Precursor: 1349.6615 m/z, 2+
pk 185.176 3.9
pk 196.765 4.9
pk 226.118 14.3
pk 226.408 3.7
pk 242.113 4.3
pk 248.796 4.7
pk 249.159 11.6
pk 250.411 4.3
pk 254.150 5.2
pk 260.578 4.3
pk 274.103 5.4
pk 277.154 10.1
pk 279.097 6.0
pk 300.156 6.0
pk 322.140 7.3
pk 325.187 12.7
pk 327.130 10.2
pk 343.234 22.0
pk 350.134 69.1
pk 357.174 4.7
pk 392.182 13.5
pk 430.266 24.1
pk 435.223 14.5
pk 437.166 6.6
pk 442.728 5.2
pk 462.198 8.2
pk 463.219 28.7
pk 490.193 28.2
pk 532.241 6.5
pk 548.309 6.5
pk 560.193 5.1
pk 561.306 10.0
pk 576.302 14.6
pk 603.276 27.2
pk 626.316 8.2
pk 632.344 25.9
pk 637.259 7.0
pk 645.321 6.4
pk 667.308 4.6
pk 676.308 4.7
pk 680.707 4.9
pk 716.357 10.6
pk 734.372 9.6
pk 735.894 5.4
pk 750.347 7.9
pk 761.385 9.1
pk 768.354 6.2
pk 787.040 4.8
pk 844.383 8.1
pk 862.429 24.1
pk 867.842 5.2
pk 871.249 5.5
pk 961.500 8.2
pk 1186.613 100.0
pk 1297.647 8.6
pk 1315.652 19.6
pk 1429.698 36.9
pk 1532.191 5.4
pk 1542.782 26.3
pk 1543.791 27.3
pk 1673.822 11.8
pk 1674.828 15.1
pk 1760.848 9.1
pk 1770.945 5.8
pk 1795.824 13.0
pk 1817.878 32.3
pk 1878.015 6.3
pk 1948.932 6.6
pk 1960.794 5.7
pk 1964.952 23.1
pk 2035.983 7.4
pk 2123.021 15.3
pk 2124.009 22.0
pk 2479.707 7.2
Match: ADYIISAFGSMLNEPQVTEAMSPVK
Certainty: high, 99%
PTMs: none | Precursor mass error: +2.0 ppm | Explained intensity: 74% | Bonds covered: 19 of 24 | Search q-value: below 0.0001 | Protein: Dihydropyrimidine dehydrogenase [NADP(+)] (dpydb, A0A8C4DAH5)
Assignments: 1186.61 is y11, 350.13 is b3, 1429.70 is y13, 1817.88 is y17, 463.22 is b4, 1543.79 is y14+i, 1542.78 is y14, 632.34 is y6, 430.27 is y4, 862.43 is y8, 1964.95 is y18, 343.23 is y3, 2124.01 is y20+i, 1315.65 is y12, 2123.02 is y20, 1674.83 is y15+i, 576.30 is b5, 435.22 is a4, 226.12 is int(PQ), 392.18 is int(DYI), 325.19 is int(PQV), 1673.82 is y15, 249.16 is int(YI-CO), 716.36 is b7-H2O, 277.15 is int(YI), 561.31 is y5, 734.37 is b7, 761.39 is y7, 1760.85 is y16, 1297.65 is y12-H2O, 626.32 is int(PQVTEA), 961.50 is y9, 2035.98 is y19, 322.14 is a3, 548.31 is a5, 645.32 is b6-H2O, 279.10 is int(DY), 357.17 is int(LNE)

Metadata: Material from Dicentrarchus labrax was analysed. Sample conditions: material: liver; time: 85 days of feeding. The digest was prepared with trypsin. The experiment used Q Exactive as its mass spectrometer.